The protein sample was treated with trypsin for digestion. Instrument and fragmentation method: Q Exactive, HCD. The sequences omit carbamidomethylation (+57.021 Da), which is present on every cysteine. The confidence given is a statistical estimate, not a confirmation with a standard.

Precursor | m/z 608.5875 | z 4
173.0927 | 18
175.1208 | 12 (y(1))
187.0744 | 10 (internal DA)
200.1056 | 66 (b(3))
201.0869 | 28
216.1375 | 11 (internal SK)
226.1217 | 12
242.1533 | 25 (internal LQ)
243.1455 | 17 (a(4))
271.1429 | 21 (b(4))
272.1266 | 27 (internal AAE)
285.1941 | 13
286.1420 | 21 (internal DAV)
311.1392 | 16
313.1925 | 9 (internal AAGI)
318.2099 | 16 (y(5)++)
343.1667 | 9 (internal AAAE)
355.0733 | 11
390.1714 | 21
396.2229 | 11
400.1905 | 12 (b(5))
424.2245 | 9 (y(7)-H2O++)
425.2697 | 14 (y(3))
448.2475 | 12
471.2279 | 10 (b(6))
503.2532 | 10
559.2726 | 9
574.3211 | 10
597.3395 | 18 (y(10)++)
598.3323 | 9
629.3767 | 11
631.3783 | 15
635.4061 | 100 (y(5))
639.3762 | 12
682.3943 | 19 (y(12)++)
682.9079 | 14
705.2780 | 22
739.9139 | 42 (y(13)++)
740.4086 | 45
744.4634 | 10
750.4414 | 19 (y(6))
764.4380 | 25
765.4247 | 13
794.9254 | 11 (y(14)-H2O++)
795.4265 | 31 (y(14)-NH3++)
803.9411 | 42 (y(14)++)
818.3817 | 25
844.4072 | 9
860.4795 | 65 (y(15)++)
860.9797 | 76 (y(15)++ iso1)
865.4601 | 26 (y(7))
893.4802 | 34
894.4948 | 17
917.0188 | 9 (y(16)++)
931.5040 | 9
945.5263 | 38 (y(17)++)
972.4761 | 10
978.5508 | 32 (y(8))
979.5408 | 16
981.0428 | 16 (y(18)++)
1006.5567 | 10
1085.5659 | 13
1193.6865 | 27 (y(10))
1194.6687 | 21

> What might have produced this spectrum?
GAAAEAAGILQDAVSKLDDPLHLR
Reliability: firm

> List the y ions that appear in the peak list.
y1, y3, y5, y6, y7, y8, y10, y12, y13, y14, y15, y16, y17 and y18.

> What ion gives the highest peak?
m/z 635.4061 is y(5): the last 5 residues (PLHLR), charge 1+.

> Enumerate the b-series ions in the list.
b3, b4, b5 and b6.